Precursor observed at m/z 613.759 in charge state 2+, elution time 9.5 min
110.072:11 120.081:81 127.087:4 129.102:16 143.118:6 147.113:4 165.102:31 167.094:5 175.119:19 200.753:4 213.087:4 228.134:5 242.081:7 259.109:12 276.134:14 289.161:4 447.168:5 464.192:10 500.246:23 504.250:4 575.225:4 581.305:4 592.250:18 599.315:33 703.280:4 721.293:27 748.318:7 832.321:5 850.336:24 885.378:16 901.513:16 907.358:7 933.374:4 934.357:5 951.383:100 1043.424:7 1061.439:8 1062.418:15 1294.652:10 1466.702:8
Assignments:
120.081 → immonium F
175.119 → y1+
259.109 → b2-NH3+
276.134 → b2+
447.168 → y3-NH3+
464.192 → y3+
575.225 → y4-NH3+
592.250 → y4+
703.280 → y5-H2O+
721.293 → y5+
832.321 → y6-H2O+
850.336 → y6+
933.374 → y7-H2O+
934.357 → y7-NH3+
951.383 → y7+
1061.439 → y8-H2O+
1062.418 → y8-NH3+
ID: FQTEEQC(cam)ER, 0.99
Mods: carbamidomethylation on C7 | Elemental formula: C49H75N15O20S | Calculated mass: 1225.5034 Da | Intensity explained: 60% | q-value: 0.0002 | Protein's organism: Apis mellifera | Measured neutral mass: 1225.503 Da

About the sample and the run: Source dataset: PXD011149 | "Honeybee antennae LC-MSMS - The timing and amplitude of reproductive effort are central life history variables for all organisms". Source species: Apis mellifera. The study asks why honey bees selected for royal jelly production raise far more queens, focusing on sensory differences in nurse bees. Antennal proteomes of nurse bees from unselected Italian bees and royal jelly bees (3 colonies each) were compared by label-free quantification. The peptides come from proteins digested with trypsin. MS instrument: Q Exactive.